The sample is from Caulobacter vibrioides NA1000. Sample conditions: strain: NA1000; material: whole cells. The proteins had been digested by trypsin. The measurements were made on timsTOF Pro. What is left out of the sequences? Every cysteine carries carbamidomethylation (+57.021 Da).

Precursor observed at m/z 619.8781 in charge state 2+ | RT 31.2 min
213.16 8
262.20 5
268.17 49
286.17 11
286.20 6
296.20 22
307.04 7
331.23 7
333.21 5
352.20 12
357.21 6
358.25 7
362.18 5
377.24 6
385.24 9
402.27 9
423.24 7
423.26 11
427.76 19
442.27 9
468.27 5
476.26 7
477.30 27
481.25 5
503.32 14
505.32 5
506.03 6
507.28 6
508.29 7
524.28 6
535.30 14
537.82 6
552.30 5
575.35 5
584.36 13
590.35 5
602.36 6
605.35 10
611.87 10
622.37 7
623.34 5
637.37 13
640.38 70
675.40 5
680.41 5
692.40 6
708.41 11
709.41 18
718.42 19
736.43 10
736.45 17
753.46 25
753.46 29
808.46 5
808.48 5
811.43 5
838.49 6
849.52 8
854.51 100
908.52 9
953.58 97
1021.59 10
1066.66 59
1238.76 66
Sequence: ATLVTIHTALAK
Estimated probability: 99%
PTMs: none
Elemental formula: C56H99N15O16
Precursor mass error: +1.8 ppm
Share of listed intensity explained: 62%
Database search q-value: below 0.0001
Neutral mass: 1237.742 Da
Stretches of unproven order: A11-K12
Fragment assignments: 854.51 is y8; 953.58 is y9; 640.38 is y6; 1066.66 is y10; 268.17 is b3-18; 477.30 is y9^2+; 753.46 is y7; 427.76 is y8^2+; 718.42 is b7-18; 503.32 is y5; 584.36 is y11^2+; 352.20 is int. TIH; 286.17 is b3; 736.43 is b7; 1021.59 is b10; 385.24 is b4; 908.52 is b9; 402.27 is y4; 213.16 is int. LV; 622.37 is y6-18; 331.23 is y3; 537.82 is b11-18^2+; 357.21 is int. TALA; 377.24 is y7^2+; 623.34 is y6-17; 468.27 is b5-18; 575.35 is y11-18^2+